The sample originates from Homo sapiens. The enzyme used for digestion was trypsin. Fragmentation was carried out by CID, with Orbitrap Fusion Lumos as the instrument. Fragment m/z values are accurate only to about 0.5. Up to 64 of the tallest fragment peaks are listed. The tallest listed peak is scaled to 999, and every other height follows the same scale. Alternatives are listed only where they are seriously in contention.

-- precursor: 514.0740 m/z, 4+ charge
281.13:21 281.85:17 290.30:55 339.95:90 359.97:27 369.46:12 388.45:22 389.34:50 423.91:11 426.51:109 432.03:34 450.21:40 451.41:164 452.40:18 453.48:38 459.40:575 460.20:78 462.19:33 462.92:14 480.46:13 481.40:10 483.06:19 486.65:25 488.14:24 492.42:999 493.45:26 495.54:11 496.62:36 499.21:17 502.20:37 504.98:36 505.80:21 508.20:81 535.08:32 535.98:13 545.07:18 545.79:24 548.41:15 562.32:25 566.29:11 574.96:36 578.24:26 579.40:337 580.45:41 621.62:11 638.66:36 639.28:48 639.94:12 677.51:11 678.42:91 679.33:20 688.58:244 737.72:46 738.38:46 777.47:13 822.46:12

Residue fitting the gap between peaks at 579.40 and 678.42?
The residue matching the gap of 99.02 is valine (V), residue mass 99.07.

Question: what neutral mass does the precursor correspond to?
2052.267 Da, where the mass equals 4 times (m/z − 1.00728).

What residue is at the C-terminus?
K, that is, lysine.

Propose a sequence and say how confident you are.
(+304.21)-K(+304.21)WPQQVVQK(+304.21) [99%]

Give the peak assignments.
451.41 → y1
579.40 → y2
678.42 → y3
339.95 → y3++
389.34 → y4++
574.96 → b4++
688.58 → b6++
452.40 → y1 13C
580.45 → y2 13C
679.33 → y3 13C

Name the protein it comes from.
High mobility group protein HMGI-C (HMGA2, P52926), residues 82 to 90.

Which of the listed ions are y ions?
y1, y2, y3 and y4.